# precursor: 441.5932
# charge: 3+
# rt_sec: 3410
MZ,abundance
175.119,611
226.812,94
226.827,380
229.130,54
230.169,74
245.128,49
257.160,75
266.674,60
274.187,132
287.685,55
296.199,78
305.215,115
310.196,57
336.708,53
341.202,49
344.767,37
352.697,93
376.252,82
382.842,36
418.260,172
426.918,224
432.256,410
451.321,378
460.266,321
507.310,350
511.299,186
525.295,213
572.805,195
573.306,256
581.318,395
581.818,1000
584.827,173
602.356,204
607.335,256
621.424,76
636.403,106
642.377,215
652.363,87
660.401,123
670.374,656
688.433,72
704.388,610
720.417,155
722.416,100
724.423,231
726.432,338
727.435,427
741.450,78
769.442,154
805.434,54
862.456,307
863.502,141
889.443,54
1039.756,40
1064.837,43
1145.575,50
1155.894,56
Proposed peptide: [TMTpro]-RGTPFWVR
P(correct): 0.99
Formula: C56[13C]7H96N16[15N]2O13
Calculated monoisotopic mass: 1321.7580 Da
Bond coverage: 7 of 7
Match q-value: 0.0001
From protein: L-glutamate gamma-semialdehyde dehydrogenase (putA, Q6MNK1)
Location: 291-298
Species: Bdellovibrio bacteriovorus
Measured neutral mass: 1321.758 Da
Residues whose order the peaks leave open: none
Fragment matches:
175.119 → y1+
274.187 → y2+
460.266 → y3+
607.335 → y4+
704.388 → y5+
352.697 → y5++
805.434 → y6+
862.456 → y7+
310.196 → b3++
863.502 → b5+
432.256 → b5++
525.295 → b6++
257.160 → y2-NH3+
602.356 → b3-NH3+
305.215 → whole tag

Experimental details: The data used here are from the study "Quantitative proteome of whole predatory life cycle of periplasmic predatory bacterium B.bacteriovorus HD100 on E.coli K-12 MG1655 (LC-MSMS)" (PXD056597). The sample was taken from Bdellovibrio bacteriovorus HD100. Sample details: strain: HD100 and K-12 MG1655; material: cell pellet; genotype: wild type; medium: Ca/HEPES buffer. The protein sample was treated with trypsin for digestion. Spectra from Orbitrap Fusion Lumos.